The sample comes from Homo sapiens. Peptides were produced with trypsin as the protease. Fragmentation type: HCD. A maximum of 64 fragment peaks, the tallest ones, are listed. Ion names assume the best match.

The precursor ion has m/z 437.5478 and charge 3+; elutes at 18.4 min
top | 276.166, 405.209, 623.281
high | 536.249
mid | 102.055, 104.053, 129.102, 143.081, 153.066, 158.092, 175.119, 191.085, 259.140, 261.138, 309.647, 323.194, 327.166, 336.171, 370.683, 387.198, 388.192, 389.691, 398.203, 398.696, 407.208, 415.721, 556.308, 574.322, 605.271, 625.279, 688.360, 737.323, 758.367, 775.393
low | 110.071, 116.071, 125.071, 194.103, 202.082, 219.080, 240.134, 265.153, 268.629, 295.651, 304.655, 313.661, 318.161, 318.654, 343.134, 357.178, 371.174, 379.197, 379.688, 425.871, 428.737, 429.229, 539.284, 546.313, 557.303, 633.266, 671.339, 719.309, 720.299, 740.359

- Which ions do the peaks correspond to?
  y1 +R (175.119), y2 +T (276.166), y3 +E (405.209), y4 +M (536.249), y4^2 (268.629), y5 +S (623.281), y6 +N (737.323), b2^2 +KK (129.102), b5 +EST (574.322), b6 +N (688.360), b7 +S (775.393), y1-NH3 (158.092), y2-NH3 (259.140), y3-H2O (387.198), y3-H2O^2 (194.103), y5-H2O (605.271), y6-H2O (719.309), y6-NH3 (720.299), b5-H2O (556.308), b6-NH3 (671.339), b6-NH3^2 (336.171), b7-NH3 (758.367), b7-H2O^2 (379.197), b7-NH3^2 (379.688), internal SM-CO (191.085), internal NS (202.082), internal SM (219.080), imm E (102.055), imm M (104.053)

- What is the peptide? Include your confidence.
  - KKESTNSMETR (prob. 99%)

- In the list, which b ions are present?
  b2, b5, b6 and b7.